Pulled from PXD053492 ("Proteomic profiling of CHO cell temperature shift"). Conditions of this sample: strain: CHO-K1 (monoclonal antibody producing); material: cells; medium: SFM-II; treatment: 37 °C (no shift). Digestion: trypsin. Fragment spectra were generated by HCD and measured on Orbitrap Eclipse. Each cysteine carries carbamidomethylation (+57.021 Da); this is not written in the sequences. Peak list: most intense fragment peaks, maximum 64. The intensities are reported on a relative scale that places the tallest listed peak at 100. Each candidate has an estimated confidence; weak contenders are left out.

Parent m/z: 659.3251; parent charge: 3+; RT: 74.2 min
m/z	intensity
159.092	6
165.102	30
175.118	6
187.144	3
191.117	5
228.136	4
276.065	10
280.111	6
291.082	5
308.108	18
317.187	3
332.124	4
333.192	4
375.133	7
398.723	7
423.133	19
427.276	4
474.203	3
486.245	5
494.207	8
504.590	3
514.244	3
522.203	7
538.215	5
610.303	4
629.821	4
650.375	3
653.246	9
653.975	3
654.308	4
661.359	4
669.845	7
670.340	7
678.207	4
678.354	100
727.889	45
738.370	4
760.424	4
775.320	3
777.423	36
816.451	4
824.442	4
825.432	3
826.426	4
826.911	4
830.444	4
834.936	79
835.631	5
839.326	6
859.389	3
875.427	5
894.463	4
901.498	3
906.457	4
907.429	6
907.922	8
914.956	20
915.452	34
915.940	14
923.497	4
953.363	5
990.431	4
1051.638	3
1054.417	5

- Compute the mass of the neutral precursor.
  Take the m/z, subtract 1.00728, multiply what remains by 3, and you get 1974.953 Da.

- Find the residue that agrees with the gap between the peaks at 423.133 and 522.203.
  The gap amounts to 99.070; the matching residue is valine (V) at residue mass 99.068.

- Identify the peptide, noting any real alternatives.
  FCDVVPGRNDTAENLLR (secure, 99%)

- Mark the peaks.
  * 175.118 = y1
* 228.136 = internal NL
* 276.065 = internal CD
* 280.111 = a2
* 308.108 = b2
* 375.133 = internal CDV
* 423.133 = b3
* 474.203 = internal CDVV
* 494.207 = a4
* 514.244 = b9-H2O++
* 522.203 = b4
* 610.303 = y16+++
* 629.821 = y11++
* 669.845 = y12-NH3++
* 678.354 = y12++
* 727.889 = y13++
* 777.423 = y14++
* 816.451 = y7
* 826.426 = y15-NH3++
* 834.936 = y15++
* 914.956 = y16++
* 915.452 = y16++ 13C
Probable second peptide in the scan: YPIEHGIITNWDDM[+15.9949]EK, charge 3, m/z 659.64; its peaks: y4 538.215, y5 653.246, y6 839.326, b8 923.497, y7 953.363, y8 1054.417